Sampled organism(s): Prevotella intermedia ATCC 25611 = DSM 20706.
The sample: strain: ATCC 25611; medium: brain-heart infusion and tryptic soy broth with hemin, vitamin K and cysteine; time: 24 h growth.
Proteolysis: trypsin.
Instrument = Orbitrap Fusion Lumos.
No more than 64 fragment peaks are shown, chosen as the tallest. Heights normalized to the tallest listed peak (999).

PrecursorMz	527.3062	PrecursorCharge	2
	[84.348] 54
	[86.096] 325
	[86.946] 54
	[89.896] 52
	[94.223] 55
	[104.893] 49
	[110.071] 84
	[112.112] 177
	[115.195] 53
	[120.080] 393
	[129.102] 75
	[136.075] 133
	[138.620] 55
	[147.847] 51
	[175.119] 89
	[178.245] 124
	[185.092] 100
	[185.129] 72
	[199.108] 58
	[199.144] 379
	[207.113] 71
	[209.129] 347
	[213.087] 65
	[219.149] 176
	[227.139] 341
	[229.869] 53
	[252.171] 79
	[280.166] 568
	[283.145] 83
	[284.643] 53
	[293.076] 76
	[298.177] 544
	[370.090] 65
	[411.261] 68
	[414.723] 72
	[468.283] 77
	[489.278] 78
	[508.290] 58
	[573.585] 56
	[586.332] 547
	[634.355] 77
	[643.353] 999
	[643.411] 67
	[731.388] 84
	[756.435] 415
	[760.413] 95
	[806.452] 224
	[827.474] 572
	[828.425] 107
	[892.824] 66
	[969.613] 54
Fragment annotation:
m/z 175.119: y1
m/z 489.278: y5
m/z 586.332: y6
m/z 643.353: y7
m/z 756.435: y8
m/z 827.474: y9
m/z 227.139: b2
m/z 298.177: b3
m/z 411.261: b4
m/z 468.283: b5
m/z 209.129: b2-H2O
m/z 280.166: b3-H2O
m/z 112.112: a1
m/z 199.144: a2
m/z 185.129: internal AL
m/z 86.096: immonium L/I
Best candidate: (+26)-LSALGPGGLSR
Confidence: very likely, 85%
Error: +0.0 ppm
Explained intensity: 65%
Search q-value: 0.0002
From protein: DNA-directed RNA polymerase (rpoB, K4LMZ7)
Organism: Prevotella intermedia
Observed mass: 1052.598 Da